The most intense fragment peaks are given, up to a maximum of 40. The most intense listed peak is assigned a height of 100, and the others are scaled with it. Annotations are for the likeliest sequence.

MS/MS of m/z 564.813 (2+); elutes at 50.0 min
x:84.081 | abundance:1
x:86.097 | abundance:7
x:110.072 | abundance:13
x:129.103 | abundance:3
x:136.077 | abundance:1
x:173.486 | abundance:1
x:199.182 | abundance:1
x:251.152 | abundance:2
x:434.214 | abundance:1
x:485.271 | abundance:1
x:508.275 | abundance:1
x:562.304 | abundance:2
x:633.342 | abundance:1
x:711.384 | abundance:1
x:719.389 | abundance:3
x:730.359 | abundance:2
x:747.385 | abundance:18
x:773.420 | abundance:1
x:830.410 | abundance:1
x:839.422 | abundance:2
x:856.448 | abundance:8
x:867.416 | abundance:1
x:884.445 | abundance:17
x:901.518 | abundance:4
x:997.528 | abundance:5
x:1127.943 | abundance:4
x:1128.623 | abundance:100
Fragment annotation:
86.097	immonium L/I
110.072	immonium H
136.077	immonium Y
434.214	b7-NH3++
562.304	b4
633.342	b5
719.389	a6
730.359	b6-NH3
747.385	b6
856.448	a7
867.416	b7-NH3
884.445	b7
997.528	b8
1128.623	prec
Rank 1: RLYEANHLI 99%
Bonds covered: 5 of 8; Species: Homo sapiens; Residues the ladder does not order: R1-E4

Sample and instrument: Species sampled: Homo sapiens. The sample: run type: fraction series; strain: SK-N-MC expressing HLA-A*02:01; material: cells; health: Ewing sarcoma; treatment: untreated; extract: HLA class I peptides (bb7.2 immunoprecipitation); fraction: 10. The peptides under study were measured in the absence of a protease digestion step. Source instrument: Orbitrap Fusion.